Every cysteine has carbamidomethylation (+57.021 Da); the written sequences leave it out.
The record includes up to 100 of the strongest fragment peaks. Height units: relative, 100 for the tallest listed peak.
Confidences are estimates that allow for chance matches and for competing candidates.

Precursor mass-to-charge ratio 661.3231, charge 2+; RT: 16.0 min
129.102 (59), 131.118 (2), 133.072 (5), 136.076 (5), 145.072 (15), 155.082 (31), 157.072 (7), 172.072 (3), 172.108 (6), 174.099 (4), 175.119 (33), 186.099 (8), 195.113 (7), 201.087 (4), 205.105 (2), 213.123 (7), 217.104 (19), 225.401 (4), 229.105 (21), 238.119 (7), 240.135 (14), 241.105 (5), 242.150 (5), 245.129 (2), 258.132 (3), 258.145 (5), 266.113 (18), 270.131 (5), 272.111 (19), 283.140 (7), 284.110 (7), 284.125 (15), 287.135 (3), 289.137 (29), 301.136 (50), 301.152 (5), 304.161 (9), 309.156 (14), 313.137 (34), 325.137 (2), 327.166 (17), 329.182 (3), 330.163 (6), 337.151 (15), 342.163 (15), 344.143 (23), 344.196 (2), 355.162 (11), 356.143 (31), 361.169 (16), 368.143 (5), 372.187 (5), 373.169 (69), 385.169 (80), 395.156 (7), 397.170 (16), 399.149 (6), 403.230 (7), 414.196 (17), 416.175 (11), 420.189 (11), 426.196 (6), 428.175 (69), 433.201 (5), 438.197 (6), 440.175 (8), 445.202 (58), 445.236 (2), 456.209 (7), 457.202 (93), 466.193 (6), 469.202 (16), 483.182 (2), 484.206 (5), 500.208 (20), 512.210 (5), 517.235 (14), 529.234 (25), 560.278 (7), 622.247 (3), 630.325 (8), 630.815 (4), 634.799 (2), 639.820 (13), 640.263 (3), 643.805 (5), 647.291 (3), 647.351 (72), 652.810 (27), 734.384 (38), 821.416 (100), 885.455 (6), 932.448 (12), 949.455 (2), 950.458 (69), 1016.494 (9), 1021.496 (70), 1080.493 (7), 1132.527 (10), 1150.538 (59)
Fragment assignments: 175.12 [y1 +R]; 304.16 [y2 +E]; 403.23 [y3 +V]; 647.35 [y5 +PF]; 734.38 [y6 +S]; 821.42 [y7 +S]; 950.46 [y8 +E]; 1021.50 [y9 +A]; 1150.54 [y10 +E]; 172.11 [b1 +(+43.01)-K]; 301.15 [b2 +E]; 372.19 [b3 +A]; 287.14 [y2-NH3]; 630.33 [y5-NH3]; 932.45 [y8-H2O]; 1132.53 [y10-H2O]; 283.14 [b2-H2O]; 284.13 [b2-NH3]; 355.16 [b3-NH3]; 484.21 [b4-NH3]; 344.20 [a3]; 652.81 [precursor-NH3²⁺]
Possible peptides:
* (+43.01)-KEAESSPFVER (prob. 0.90)
Modifications: carbamylation on the N-terminus
Mass error: +0.5 ppm
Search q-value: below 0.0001
Protein: Endoplasmin (Hsp90b1, P08113)
Protein's organism: Mus musculus
Measured neutral mass: 1320.632 Da
Residues the ladder does not order: P7-F8

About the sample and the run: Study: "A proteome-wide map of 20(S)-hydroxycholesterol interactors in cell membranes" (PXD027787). This sample is of Mus musculus origin. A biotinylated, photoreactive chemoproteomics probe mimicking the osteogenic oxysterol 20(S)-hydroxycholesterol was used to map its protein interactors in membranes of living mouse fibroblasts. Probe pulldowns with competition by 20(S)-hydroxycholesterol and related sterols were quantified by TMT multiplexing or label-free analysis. Protease for the digest: trypsin. Fragmentation: HCD.